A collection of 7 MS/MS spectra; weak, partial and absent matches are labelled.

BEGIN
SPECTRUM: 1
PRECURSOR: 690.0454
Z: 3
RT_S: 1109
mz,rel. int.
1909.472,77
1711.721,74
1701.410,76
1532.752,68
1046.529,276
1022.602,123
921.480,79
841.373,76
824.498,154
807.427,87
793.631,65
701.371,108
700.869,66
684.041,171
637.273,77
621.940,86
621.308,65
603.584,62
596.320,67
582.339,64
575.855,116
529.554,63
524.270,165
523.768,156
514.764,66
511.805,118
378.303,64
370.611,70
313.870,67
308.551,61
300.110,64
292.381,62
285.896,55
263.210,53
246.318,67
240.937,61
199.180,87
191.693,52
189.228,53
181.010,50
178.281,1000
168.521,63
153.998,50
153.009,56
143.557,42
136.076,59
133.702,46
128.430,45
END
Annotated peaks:
  511.805 b9^2+
  514.764 y9-18^2+
  523.768 y9^2+
  524.270 y9^2+ isotope
  621.308 y5
  684.041 p-18^3+
  824.498 b7
  1022.602 b9
  1046.529 y9
Peptide candidates:
  RLIDIVNPTPQTVDALM[Oxidation]R [0.60]

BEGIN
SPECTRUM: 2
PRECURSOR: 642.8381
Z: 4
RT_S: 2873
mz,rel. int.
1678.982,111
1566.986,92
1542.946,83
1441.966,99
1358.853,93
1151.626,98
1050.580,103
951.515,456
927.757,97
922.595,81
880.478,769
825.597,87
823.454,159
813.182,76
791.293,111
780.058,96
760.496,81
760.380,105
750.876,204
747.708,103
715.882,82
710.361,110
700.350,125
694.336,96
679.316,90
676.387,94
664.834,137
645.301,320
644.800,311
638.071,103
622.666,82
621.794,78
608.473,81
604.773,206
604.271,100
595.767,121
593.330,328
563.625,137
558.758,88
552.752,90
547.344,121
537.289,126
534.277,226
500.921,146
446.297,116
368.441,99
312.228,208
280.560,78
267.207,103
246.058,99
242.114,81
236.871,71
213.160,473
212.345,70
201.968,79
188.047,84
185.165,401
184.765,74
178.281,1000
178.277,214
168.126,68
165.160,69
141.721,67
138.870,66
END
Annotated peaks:
  185.165 a2
  213.160 b2
  312.228 b3
  446.297 y4
  547.344 y5
  593.330 b6-18
  664.834 b14-18^2+
  676.387 y6
  700.350 b15-18^2+
  750.876 b16-18^2+
  823.454 y7
  880.478 y8
  951.515 y9
  1050.580 y10
  1151.626 y11
Peptide candidates:
  VIVPDSAHGTNPASATVAGFETVTVK [0.90]
PTMs: none
Intensity explained: 38%

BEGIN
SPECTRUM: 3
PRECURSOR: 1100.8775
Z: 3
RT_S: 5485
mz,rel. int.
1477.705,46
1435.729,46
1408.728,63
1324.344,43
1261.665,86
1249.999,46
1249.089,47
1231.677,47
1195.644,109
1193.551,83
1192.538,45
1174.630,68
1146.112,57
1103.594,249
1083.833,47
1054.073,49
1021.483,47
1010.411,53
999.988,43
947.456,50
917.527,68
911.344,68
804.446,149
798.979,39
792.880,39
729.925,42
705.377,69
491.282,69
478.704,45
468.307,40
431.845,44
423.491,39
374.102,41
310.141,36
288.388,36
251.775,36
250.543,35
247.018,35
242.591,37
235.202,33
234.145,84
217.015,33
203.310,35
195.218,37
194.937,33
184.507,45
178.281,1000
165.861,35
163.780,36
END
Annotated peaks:
  234.145 y2
  491.282 y5
  705.377 y7
  804.446 y8
  911.344 b8
  917.527 y9
  1010.411 b9
  1103.594 y11
  1146.112 y22^2+
  1174.630 y12
  1195.644 y23^2+
  1249.089 b23^2+
  1261.665 y13
  1408.728 y14
Peptide candidates:
  GVEM[Oxidation]DAYEVGQEVKVEIFSAGEIVDVTGVSK [0.90]
PTMs: oxidation on M4
Intensity explained: 34%

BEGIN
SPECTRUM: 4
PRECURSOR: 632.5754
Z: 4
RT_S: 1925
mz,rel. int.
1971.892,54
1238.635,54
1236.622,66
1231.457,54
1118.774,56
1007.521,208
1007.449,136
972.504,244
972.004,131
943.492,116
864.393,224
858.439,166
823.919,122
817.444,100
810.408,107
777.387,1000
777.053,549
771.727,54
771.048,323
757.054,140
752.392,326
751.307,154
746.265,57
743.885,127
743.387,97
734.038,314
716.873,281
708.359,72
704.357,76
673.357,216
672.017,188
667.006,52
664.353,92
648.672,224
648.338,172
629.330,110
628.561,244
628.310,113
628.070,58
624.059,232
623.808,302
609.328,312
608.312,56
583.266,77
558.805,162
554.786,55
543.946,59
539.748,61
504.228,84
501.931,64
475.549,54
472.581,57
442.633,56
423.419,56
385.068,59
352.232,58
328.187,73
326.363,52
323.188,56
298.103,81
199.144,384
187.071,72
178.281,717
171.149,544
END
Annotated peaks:
  171.149 a2
  199.144 b2
  328.187 b3
  554.786 y9^2+
  628.070 p-18^4+
  629.330 y17^3+
  648.338 y18^3+
  648.672 y18^3+ isotope
  672.017 y19^3+
  704.357 y6
  734.038 y21^3+
  743.885 y13^2+
  777.053 y22^3+
  777.387 y22^3+ isotope
  817.444 y7
  858.439 y15^2+
  943.492 y17^2+
  972.004 y18^2+
  972.504 y18^2+ isotope
  1007.521 y19^2+
  1236.622 y11
Peptide candidates:
  VVEGEAGGITQHIGAYQIEENGKK [0.90]
PTMs: none
Intensity explained: 46%

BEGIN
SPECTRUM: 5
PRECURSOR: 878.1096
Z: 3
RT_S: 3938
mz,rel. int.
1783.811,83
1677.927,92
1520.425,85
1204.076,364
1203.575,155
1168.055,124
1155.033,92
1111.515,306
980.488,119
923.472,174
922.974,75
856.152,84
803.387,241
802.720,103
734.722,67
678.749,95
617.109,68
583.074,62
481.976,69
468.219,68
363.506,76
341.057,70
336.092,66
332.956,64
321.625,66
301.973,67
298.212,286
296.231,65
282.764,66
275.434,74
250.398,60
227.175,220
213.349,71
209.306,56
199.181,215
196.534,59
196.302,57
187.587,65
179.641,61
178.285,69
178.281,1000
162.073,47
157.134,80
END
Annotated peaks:
  199.181 a2
  227.175 b2
  298.212 b3
  802.720 y21^3+
  922.974 y16^2+
  980.488 y17^2+
  1111.515 y19^2+
  1168.055 y20^2+
  1203.575 y21^2+
  1204.076 y21^2+ isotope
Peptide candidates:
  LIAIDM[Oxidation]DGTLLNDEQLISDENRK [0.60]

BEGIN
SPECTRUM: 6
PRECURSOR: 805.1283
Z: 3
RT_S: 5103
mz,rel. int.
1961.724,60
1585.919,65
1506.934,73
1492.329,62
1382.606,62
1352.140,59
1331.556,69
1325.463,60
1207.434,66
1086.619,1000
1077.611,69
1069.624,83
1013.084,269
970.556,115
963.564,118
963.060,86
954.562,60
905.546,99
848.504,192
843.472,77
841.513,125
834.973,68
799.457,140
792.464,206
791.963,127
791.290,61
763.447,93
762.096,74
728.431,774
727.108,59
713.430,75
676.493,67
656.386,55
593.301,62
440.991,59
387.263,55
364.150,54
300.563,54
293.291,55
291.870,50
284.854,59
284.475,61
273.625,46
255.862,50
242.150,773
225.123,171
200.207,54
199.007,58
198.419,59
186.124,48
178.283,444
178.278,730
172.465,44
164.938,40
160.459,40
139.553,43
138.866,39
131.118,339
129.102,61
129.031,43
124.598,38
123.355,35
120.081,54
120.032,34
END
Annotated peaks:
  120.081 imm(F)
  129.102 y1-18
  186.124 y2-18
  225.123 b2-17
  242.150 b2
  364.150 internal FTD
  656.386 y12^2+
  728.431 y7
  763.447 y14^2+
  791.963 y15^2+
  792.464 y15^2+ isotope
  799.457 p-17^3+
  841.513 y8
  843.472 b15^2+
  848.504 y16^2+
  970.556 y9
  1013.084 y19^2+
  1069.624 y10
  1077.611 y20-18^2+
  1086.619 y20^2+
Peptide candidates:
  LQFTDILGTIKNVEIPVSQLGK [0.90]
PTMs: none
Intensity explained: 53%

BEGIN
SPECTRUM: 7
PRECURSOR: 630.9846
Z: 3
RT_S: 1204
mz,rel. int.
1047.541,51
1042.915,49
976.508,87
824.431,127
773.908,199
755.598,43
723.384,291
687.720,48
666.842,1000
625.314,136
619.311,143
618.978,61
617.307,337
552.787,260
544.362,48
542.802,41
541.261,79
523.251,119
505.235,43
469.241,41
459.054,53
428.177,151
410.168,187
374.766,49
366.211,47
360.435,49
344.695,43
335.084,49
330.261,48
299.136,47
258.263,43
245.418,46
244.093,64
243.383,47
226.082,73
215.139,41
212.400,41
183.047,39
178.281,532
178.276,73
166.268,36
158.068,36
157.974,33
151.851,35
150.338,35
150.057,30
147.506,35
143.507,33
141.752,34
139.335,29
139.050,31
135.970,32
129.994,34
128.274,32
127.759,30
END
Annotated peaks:
  215.139 internal TI
  226.082 b2-18
  244.093 b2
  428.177 b4-18
  541.261 b5-18
  552.787 y11^2+
  617.307 y12^2+
  625.314 p-17^3+
  666.842 y13^2+
  723.384 y14^2+
  773.908 y15^2+
  824.431 y16^2+
  976.508 y9
  1047.541 y10
Peptide candidates:
  ENTTIVEGAGETDKISAR [0.90]
PTMs: none
Intensity explained: 53%

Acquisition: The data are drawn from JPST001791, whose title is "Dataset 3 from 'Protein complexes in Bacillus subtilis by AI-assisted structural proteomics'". The sample originates from Bacillus subtilis subsp. subtilis str. 168. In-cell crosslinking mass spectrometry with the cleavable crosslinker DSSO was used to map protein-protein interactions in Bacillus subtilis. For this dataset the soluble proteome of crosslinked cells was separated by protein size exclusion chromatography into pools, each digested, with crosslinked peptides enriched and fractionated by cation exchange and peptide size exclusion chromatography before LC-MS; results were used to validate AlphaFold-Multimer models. The digest was prepared with trypsin. Source instrument: Orbitrap Fusion Lumos.